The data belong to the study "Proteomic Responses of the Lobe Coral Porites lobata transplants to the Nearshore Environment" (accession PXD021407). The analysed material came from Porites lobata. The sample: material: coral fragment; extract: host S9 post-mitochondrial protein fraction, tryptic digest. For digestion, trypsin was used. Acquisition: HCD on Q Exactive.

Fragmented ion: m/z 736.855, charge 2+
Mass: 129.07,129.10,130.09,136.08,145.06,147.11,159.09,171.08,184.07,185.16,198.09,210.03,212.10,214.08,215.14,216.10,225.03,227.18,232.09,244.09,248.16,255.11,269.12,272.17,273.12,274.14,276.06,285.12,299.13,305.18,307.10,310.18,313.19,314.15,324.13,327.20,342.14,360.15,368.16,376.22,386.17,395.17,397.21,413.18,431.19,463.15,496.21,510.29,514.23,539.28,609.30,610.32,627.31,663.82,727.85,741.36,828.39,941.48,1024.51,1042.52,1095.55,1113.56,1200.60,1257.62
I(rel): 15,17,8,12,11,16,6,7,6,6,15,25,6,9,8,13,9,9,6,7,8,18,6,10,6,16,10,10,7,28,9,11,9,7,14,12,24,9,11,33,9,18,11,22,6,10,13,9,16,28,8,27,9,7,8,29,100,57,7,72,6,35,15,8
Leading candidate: AGSGSATLSMAYAGTK
Estimated confidence: almost certain, 99%
Cleavages seen: 14 of 15; From protein: Malate dehydrogenase (PLOB_00047533, A0ABN8PVY9); Protein's organism: Porites lobata; Measured neutral mass: 1471.695 Da; Order not fixed by the main ion series: A1-G2
Peaks accounted for: b2 = 129.07, y1-H2O = 129.10, y1-NH3 = 130.09, Y immonium = 136.08, int(GS) = 145.06, y1 = 147.11, b3-H2O = 198.09, int(SGS-H2O) = 214.08, int(TL) = 215.14, b3 = 216.10, int(SGS) = 232.09, y2 = 248.16, b4-H2O = 255.11, b4 = 273.12, y3 = 305.18, b5-H2O = 342.14, b5 = 360.15, y4 = 376.22, b6-H2O = 413.18, b6 = 431.19, b7-H2O = 514.23, y5 = 539.28, y6 = 610.32, b8-H2O = 627.31, y14-H2O(2+) = 663.82, p-H2O(2+) = 727.85, y7 = 741.36, y8 = 828.39, y9 = 941.48, y10-H2O = 1024.51, y10 = 1042.52, y11-H2O = 1095.55, y11 = 1113.56, y12 = 1200.60, y13 = 1257.62